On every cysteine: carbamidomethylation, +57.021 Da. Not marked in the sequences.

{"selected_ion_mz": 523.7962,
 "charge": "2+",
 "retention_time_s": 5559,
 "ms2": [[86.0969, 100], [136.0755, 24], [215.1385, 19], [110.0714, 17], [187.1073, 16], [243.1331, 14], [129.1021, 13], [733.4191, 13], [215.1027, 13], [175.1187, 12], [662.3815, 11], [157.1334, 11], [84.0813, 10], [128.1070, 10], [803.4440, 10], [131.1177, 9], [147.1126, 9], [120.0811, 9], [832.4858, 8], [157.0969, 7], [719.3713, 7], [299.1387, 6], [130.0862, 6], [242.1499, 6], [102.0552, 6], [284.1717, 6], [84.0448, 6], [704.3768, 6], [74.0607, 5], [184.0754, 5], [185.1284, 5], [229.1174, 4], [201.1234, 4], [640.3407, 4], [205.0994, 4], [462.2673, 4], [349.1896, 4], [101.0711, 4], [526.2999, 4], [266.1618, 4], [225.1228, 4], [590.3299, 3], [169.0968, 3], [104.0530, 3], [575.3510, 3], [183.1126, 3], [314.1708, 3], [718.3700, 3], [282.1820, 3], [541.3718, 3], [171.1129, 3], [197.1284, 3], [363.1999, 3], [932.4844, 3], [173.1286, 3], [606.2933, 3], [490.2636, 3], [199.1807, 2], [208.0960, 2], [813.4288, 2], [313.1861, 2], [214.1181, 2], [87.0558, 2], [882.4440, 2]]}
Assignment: DVVASLVSTR [99%]
PTMs: none | Molecular formula: C44H79N13O16 | Calculated mass: 1045.5768 Da | Precursor mass error: +1.0 ppm | Share of listed intensity explained: 38% | Cleavages seen: 7 of 9 | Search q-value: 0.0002 | Organism: Mus musculus | Stretches of unproven order: D1-V2, S8-T9
Assignments:
175.1187 y1
363.1999 y3
462.2673 y4
575.3510 y5
662.3815 y6
733.4191 y7
832.4858 y8
215.1027 b2
314.1708 b3
187.1073 a2
74.0607 imm(T)
86.0969 imm(L/I)

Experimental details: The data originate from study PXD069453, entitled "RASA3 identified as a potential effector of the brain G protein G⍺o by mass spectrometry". organism=Mus musculus. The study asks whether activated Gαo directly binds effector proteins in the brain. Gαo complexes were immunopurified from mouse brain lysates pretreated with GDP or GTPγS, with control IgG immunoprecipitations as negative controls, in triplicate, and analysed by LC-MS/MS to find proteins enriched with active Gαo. The sample: material: whole brain lysate immunoprecipitate; treatment: anti-Gαo IP, GDP; dose: 100 µM nucleotide; extract: gel plug in-gel tryptic digest. The protein sample was treated with trypsin for digestion. MS instrument: Q Exactive Plus.